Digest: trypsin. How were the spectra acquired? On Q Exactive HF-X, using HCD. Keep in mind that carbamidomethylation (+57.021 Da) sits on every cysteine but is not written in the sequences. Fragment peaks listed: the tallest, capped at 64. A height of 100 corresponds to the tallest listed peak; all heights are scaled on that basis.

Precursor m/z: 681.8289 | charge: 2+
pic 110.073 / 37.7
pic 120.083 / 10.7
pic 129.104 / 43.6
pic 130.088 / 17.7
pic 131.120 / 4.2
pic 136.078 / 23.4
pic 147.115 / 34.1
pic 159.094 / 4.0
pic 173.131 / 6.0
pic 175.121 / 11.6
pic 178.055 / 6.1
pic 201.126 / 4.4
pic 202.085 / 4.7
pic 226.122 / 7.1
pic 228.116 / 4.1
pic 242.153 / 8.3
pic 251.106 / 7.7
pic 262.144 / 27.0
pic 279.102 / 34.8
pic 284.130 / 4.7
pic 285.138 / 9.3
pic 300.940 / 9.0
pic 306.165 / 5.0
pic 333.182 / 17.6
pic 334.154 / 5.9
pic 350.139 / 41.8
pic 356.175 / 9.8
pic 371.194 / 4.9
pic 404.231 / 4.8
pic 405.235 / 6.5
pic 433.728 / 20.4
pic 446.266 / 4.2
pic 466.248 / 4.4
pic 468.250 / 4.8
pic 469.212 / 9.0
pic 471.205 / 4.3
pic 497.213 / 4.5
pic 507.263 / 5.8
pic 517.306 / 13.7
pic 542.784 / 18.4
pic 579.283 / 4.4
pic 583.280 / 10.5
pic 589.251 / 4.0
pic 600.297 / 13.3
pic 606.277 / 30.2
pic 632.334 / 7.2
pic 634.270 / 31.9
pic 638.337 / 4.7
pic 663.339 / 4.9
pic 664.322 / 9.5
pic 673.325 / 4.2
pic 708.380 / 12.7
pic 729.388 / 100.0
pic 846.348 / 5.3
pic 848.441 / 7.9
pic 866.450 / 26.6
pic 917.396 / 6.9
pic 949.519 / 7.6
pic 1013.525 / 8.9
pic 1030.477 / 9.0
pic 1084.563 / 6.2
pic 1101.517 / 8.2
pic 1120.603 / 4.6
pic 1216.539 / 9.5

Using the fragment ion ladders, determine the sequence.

The precursor at m/z 681.8289 with charge 2+ has a neutral mass of 1361.643 Da.

y ions: C-terminus first, starting mass water plus a proton (19.018):
y1 147.115: +128.097 = K
y2 262.144: +115.029 = D
y3 333.182: +71.038 = A
y4 446.266: +113.084 = L/I
y5 517.306: +71.040 = A
y6 632.334: +115.028 = D
y7 729.388: +97.054 = P
y8 866.450: +137.062 = H
y9 1013.525: +147.075 = F
y10 1084.563: +71.038 = A
Remainder from the last y ion to MH+: 278.09 = a gap that fits D + Y, or M + M(+15.99) (order open)

b series, N-terminal residue first, counted from a proton (1.007):
b2 279.102: +278.095 = a gap that fits D + Y, or F + M, or M + M(+15.99) (order open)
b3 350.139: +71.037 = A
b4 497.213: +147.074 = F
b5 634.270: +137.057 = H
b7 846.348: +212.078 = a gap that fits D + P (order open)
b8 917.396: +71.048 = A
b9 1030.477: +113.081 = L/I
b10 1101.517: +71.040 = A
b11 1216.539: +115.022 = D
How far from the last b ion to MH+ minus water? 128.10 = K

The steps fix {278.095}AFHPDALADK, where a mass stands for residues that they leave open. L is written for L/I.

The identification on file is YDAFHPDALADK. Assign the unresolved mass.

- YD: calculated 278.090, observed 278.095
Calculated mass 1361.625 Da; observed 1361.643 Da.

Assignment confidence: very strong, 99%
Ions assigned:
m/z 110.073: immonium H
m/z 120.083: immonium F
m/z 129.104: y1-H2O
m/z 130.088: y1-NH3
m/z 136.078: immonium Y
m/z 147.115: y1
m/z 251.106: a2
m/z 262.144: y2
m/z 279.102: b2
m/z 284.130: int. PDA
m/z 285.138: int. FH
m/z 333.182: y3
m/z 350.139: b3
m/z 356.175: int. AFH
m/z 433.728: y8^2
m/z 446.266: y4
m/z 468.250: int. PDALA
m/z 469.212: a4
m/z 471.205: int. DAFH
m/z 497.213: b4
m/z 507.263: y9^2
m/z 517.306: y5
m/z 542.784: y10^2
m/z 583.280: int. PDALAD
m/z 600.297: y11^2
m/z 606.277: a5
m/z 632.334: y6
m/z 634.270: b5
m/z 729.388: y7
m/z 846.348: b7
m/z 848.441: y8-H2O
m/z 866.450: y8
m/z 917.396: b8
m/z 1013.525: y9
m/z 1030.477: b9
m/z 1084.563: y10
m/z 1101.517: b10
m/z 1216.539: b11